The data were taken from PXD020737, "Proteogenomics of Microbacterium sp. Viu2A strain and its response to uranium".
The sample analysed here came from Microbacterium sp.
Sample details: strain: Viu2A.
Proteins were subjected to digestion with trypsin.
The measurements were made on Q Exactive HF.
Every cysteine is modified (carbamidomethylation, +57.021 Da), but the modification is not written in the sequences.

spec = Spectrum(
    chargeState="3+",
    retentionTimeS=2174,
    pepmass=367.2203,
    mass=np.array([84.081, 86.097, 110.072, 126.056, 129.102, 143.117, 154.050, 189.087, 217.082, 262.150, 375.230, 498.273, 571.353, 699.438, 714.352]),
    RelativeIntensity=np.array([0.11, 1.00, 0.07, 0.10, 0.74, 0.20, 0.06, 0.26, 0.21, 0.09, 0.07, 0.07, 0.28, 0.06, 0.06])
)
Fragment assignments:
- 262.150: y2
- 375.230: y3
- 571.353: y5
- 699.438: y6
- 217.082: b2
- 189.087: a2
- 84.081: Imm-K-NH3
- 86.097: Imm-L/I
Assignment: SEIAKPVLSR
How sure: 0.99
PTMs: none | Protein match: Uroporphyrinogen-III synthase (NMQ05_16295, A0ACD4B4N8)